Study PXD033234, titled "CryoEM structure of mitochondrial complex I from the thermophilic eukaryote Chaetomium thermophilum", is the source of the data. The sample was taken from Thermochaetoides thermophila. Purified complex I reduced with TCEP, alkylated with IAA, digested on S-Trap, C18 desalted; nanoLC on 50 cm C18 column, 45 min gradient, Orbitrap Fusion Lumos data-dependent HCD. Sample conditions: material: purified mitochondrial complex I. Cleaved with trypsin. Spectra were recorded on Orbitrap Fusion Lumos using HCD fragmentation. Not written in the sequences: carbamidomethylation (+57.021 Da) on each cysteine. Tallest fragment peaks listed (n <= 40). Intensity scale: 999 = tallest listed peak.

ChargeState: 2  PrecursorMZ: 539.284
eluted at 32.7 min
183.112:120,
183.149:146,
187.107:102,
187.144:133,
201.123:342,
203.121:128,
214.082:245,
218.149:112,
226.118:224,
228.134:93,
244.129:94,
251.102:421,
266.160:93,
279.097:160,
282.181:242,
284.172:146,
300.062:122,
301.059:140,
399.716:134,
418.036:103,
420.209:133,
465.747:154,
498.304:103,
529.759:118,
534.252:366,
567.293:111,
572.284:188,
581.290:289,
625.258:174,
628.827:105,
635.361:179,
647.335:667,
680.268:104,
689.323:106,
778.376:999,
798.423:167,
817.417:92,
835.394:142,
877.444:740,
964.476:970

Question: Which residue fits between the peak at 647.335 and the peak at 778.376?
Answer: The step is 131.041; methionine (M) has residue mass 131.040 and matches it.

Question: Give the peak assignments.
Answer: 218.149 -> y2, 420.209 -> y4, 534.252 -> y5, 647.335 -> y6, 778.376 -> y7, 877.444 -> y8, 964.476 -> y9, 201.123 -> b2, 183.112 -> b2-H2O, 282.181 -> b3-H2O, 187.107 -> internal-SV, 228.134 -> internal-LN

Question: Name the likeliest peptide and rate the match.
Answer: ISVMLNSDAK (confidence 99%)